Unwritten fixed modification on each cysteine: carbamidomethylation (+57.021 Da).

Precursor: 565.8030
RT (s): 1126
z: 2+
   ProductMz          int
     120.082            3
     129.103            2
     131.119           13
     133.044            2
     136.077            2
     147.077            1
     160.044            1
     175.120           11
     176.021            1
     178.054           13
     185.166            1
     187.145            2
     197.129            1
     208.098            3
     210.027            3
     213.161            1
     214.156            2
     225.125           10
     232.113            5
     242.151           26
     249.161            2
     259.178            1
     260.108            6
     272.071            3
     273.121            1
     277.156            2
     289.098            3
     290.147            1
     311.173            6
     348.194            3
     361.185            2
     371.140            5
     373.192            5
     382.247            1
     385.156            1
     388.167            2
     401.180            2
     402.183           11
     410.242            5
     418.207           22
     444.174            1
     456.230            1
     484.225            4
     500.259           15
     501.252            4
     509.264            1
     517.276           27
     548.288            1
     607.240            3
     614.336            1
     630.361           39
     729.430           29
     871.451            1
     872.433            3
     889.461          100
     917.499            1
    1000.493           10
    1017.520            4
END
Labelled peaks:
175.120  y1+ +R
290.147  y2+ +D
361.185  y3+ +A
418.207  y4+ +G
517.276  y5+ +V
630.361  y6+ +I
729.430  y7+ +V
889.461  y8+ +C
1017.520  y9+ +Q
509.264  y9++
242.151  b2+ +IQ
402.183  b3+ +C
501.252  b4+ +V
614.336  b5+ +I
273.121  y2-NH3+
401.180  y4-NH3+
871.451  y8-H2O+
872.433  y8-NH3+
1000.493  y9-NH3+
500.259  y9-H2O++
225.125  b2-NH3+
385.156  b3-NH3+
484.225  b4-NH3+
214.156  a2+
185.166  int(VI-CO)
213.161  int(VI)
232.113  int(CV-CO)
260.108  int(CV)
289.098  int(QC)
373.192  int(CVI)
388.167  int(QCV)
133.044  Imm-C(cam)
Peptide: IQCVIVGADR (confidence 0.99)
Modified residues: only the fixed ones; Precursor mass error: +0.1 ppm; Bond coverage: 9 of 9; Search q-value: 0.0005; Protein match: Methylthioribose-1-phosphate isomerase (mtnA, A0A2C9CD35)

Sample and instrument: The sample was sourced from Candidatus Kuenenia stuttgartensis. Sample details: run type: fraction series; strain: CSTR1; material: cell extract; extract: size exclusion fraction F17 (0.5 mL); fraction: F17. Digest: trypsin. Instrument: Orbitrap Fusion (fragmentation by HCD).